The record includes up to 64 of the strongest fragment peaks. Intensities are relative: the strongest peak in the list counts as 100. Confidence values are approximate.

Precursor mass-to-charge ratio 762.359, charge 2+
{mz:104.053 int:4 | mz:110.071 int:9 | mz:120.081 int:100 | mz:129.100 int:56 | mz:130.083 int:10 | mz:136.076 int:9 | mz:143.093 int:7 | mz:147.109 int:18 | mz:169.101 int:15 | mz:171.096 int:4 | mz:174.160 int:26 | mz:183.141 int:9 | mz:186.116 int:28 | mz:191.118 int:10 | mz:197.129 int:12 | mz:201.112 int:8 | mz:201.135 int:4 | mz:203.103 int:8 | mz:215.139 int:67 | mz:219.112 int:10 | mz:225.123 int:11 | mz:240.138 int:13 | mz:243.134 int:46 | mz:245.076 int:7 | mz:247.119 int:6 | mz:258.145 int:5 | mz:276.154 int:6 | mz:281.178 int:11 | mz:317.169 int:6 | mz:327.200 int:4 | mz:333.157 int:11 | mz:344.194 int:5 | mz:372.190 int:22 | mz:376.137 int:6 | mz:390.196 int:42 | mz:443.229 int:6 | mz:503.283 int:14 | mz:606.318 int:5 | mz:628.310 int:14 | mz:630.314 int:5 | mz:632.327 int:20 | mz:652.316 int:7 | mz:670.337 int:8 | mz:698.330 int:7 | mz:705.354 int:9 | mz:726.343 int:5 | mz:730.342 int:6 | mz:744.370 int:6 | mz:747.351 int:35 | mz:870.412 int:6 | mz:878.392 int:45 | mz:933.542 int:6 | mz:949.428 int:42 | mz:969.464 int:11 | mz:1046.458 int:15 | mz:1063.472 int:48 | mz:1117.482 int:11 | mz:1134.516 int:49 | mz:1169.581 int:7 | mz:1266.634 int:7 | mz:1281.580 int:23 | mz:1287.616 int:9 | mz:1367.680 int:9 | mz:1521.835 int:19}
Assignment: ELFANAMDEINEK (confidence 99%)
Modifications: none; Molecular formula: C65H102N16O24S; Calculated mass: 1522.6974 Da; Cleavages seen: 10 of 12; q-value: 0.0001; Neutral mass: 1522.703 Da
Marked peaks: M immonium at 104.053, F immonium at 120.081, FA-CO internal at 191.118, a2 at 215.139, FA internal at 219.112, b2-H2O at 225.123, b2 at 243.134, DE internal at 245.076, y2-H2O at 258.145, y2 at 276.154, FAN internal at 333.157, b3-H2O at 372.190, b3 at 390.196, b4-H2O at 443.229, y4 at 503.283, b6-H2O at 628.310, y5 at 632.327, y6 at 747.351, y7 at 878.392, y8 at 949.428, y9-NH3 at 1046.458, y9 at 1063.472, b10-NH3 at 1117.482, b10 at 1134.516, y11 at 1281.580

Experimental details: The protease used was trypsin.